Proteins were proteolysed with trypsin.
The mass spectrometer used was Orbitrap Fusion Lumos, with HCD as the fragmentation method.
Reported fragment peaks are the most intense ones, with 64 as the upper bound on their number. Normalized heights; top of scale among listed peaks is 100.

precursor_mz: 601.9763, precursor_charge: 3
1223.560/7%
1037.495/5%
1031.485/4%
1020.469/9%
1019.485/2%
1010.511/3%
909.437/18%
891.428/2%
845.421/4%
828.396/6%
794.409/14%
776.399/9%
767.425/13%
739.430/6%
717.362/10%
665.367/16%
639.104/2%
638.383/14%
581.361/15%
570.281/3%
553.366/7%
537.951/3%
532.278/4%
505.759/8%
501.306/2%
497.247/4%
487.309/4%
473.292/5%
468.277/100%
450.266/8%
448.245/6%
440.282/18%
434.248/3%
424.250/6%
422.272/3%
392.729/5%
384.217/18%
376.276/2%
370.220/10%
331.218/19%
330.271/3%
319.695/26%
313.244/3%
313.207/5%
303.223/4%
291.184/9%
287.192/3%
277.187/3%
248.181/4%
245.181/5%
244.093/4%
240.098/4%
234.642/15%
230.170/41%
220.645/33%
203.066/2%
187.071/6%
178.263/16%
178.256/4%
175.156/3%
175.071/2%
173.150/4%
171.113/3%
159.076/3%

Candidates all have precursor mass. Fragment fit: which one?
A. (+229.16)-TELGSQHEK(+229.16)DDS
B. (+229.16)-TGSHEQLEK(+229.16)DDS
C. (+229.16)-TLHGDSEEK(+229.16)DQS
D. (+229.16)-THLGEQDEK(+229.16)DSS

D - (+229.16)-THLGEQDEK(+229.16)DSS.

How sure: near certain, 99%
Matched peaks: 468.277: b2; 230.170: tag ion; 319.695: b4^2; 331.218: b1; 440.282: a2; 909.437: y6; 384.217: b5^2; 665.367: y4; 581.361: b3; 234.642: b2^2; 638.383: b4; 794.409: y5; 767.425: b5; 717.362: int(DEK(+229.16)D); 291.184: b3^2; 776.399: y5-H2O; 1020.469: y7-NH3; 505.759: b7^2; 450.266: b2-H2O; 553.366: a3; 1223.560: y9; 187.071: int(GE); 448.245: b6^2; 739.430: a5; 473.292: int(K(+229.16)D); 1037.495: y7; 487.309: int(EK(+229.16)); 303.223: a1; 244.093: int(QD); 497.247: b7-NH3^2; 570.281: b8^2; 1010.511: b7; 159.076: int(GE-CO); 171.113: int(LG); 175.071: y2-H2O; 891.428: y6-H2O; 1019.485: y7-H2O; 203.066: int(DS)